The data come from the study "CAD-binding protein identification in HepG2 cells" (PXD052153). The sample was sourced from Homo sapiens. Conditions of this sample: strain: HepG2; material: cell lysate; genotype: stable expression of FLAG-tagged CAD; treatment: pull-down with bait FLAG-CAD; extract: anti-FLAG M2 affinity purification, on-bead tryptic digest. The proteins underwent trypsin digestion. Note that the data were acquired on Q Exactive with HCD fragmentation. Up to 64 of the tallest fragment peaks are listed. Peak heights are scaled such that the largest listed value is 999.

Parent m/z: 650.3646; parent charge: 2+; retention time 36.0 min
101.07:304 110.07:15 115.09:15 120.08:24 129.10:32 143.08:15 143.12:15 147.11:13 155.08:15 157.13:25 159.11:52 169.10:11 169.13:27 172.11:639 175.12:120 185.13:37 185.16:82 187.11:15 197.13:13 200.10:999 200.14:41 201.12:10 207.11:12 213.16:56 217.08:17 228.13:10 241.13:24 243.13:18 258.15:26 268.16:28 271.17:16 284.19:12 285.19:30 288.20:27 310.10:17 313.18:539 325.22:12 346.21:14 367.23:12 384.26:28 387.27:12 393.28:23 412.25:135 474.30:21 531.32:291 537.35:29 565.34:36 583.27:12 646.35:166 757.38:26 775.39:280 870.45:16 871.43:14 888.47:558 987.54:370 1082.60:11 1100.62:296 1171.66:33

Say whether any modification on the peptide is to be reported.
Yes, it bears carbamidomethylation on the N-terminus.

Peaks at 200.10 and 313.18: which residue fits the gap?
With a residue mass of 113.08, leucine or isoleucine (L/I) matches the gap of 113.08.

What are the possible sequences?
[Carbamidomethyl]-AALVLEDGSVLR
Confidence in the match: 85%

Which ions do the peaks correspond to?
- b2, 200.10
- a2, 172.11
- y8, 888.47
- b3, 313.18
- y9, 987.54
- a1, 101.07
- y10, 1100.62
- y5, 531.32
- y7, 775.39
- y6, 646.35
- b4, 412.25
- y1, 175.12
- internal LV-CO, 185.16
- internal LV, 213.16
- internal SV-CO, 159.11
- internal AL, 185.13
- y11, 1171.66
- a3, 285.19
- a4, 384.26
- y2, 288.20
- y7-H2O, 757.38
- internal AL-CO, 157.13
- y4, 474.30
- internal LE, 243.13
- y2-NH3, 271.17
- internal SV, 187.11
- internal ALV, 284.19
- y3, 387.27
- internal SV-H2O, 169.10
- y10-H2O, 1082.60

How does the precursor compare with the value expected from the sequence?
The theoretical value, m/z 650.3670, yields a relative error of -3.7 ppm.

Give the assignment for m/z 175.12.
m/z 175.12: y1, the last residue (R), charge 1+.